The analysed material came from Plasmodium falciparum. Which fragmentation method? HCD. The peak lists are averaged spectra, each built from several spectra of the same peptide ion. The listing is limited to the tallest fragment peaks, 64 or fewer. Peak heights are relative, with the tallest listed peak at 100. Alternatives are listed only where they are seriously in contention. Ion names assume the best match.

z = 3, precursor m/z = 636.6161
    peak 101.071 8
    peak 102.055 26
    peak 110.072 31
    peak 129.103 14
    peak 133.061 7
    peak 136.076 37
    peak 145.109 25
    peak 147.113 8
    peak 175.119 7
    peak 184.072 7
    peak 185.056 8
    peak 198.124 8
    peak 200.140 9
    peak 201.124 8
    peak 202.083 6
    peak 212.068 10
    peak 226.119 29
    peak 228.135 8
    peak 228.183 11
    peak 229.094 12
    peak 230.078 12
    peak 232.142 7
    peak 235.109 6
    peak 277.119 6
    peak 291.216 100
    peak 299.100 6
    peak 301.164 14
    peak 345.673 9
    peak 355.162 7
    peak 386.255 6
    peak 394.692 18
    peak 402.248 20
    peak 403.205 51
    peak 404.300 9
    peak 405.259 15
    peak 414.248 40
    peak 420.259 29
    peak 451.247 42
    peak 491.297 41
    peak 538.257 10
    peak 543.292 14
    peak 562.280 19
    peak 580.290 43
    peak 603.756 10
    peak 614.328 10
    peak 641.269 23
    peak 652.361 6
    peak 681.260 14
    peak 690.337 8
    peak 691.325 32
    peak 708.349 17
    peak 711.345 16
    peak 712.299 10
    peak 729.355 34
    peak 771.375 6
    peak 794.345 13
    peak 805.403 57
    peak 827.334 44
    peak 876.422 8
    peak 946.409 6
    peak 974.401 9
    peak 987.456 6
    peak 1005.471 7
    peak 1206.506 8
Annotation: 101.071 = Imm-Q, 102.055 = Imm-E, 145.109 = cleaved tag, 198.124 = int. PQ-CO, 226.119 = int. PQ, 232.142 = b1, 277.119 = int. FE, 291.216 = y1, 301.164 = b2-H3PO4, 345.673 = y4-H2O(2+), 355.162 = int. EPQ, 394.692 = y5-NH3(2+), 403.205 = y5(2+), 414.248 = b3-H3PO4, 451.247 = y2, 543.292 = b4-H3PO4, 562.280 = y3-H2O, 580.290 = y3, 614.328 = b5-H3PO4, 641.269 = b4, 690.337 = y4-H2O, 691.325 = y4-NH3, 708.349 = y4, 712.299 = b5, 729.355 = b6-H3PO4, 805.403 = y5, 827.334 = b6, 876.422 = b7-H3PO4, 946.409 = a7, 974.401 = b7, 1005.471 = b8-H3PO4
Best match: (itraq4)-SS(ph)IEADFEPQEC(cam)K(itraq4) (prob. 98%)
Modified residues: an iTRAQ 4-plex tag on the N-terminus, phosphorylation on S2, carbamidomethylation on C12 and an iTRAQ 4-plex tag on K13